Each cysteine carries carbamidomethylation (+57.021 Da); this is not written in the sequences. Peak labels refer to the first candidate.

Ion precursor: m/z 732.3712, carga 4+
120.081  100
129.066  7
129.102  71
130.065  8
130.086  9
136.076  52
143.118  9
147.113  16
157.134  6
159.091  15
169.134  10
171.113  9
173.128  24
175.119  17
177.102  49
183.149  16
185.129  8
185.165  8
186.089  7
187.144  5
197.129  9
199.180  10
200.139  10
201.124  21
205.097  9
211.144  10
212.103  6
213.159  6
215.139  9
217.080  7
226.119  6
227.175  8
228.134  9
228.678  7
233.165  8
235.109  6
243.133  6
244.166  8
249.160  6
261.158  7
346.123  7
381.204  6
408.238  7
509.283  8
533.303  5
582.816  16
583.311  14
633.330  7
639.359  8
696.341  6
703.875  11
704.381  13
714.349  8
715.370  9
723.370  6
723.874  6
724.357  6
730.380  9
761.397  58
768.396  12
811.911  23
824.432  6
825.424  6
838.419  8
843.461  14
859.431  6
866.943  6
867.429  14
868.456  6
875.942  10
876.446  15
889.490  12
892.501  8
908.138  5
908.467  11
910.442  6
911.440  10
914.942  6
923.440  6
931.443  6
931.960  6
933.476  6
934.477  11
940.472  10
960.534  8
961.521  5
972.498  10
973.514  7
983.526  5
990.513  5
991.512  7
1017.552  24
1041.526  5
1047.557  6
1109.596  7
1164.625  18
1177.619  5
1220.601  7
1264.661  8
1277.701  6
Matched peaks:
imm F	120.081
y7	761.397
a2	177.102
y10	1017.552
y15^2+	811.911
y11	1164.625
y1	175.119
y11^2+	582.816
y16^2+ 13C	876.446
y16-NH3^2+	867.429
int PIKED	583.311
y13^2+ 13C	704.381
y8	889.490
y14^2+	768.396
y13^2+	703.875
b8	934.477
y24^3+ 13C	908.467
y17^2+	940.472
y16^2+	875.942
int PIKEDF	730.380
b2	205.097
y12^2+	639.359
y9	960.534
y10^2+	509.283
int SEE	346.123
y17-NH3^2+	931.960
y17-H2O^2+	931.443
y16-H2O^2+	866.943
y7^2+	381.204
b12^2+	696.341
b9	1047.557
y12	1277.701
y24^3+	908.138
y5	533.303
Top candidate: GFPIKEDFLEQSEELFGAKPMSLTGR
ID confidence: 99%
Modified residues: none
Formula: C132H204N32O41S
Intensity explained: 45%
Stretches of unproven order: G1-F2, P3-F8, P20-M21, S22-G25

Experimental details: The peptides come from proteins digested with trypsin. Instrument used: Q Exactive HF. Fragmentation used: HCD.